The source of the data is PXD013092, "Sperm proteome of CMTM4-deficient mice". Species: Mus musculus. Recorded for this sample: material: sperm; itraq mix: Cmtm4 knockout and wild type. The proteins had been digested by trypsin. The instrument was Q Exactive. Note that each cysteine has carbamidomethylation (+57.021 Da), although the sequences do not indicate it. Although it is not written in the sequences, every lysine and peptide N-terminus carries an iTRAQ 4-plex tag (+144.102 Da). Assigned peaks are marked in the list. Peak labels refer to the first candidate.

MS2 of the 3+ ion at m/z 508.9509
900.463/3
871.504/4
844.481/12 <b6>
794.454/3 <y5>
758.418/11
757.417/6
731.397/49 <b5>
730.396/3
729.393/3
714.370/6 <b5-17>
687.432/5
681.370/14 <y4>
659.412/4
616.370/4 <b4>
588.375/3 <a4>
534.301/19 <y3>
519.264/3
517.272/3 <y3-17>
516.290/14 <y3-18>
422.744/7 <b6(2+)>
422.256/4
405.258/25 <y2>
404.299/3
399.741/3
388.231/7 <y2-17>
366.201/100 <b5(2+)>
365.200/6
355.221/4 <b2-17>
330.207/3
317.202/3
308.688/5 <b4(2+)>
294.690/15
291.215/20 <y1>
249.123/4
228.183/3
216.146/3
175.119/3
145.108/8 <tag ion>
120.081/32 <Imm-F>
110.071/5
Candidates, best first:
1. RAPFDLFENK, probability 0.99
Elemental formula: C65[13C]6H109N17[15N]2O18
Error: -2.0 ppm
Matched intensity: 78%
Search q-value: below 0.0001
Species: Mus musculus
Neutral mass: 1523.831 Da
Residues whose order the peaks leave open: R1-F4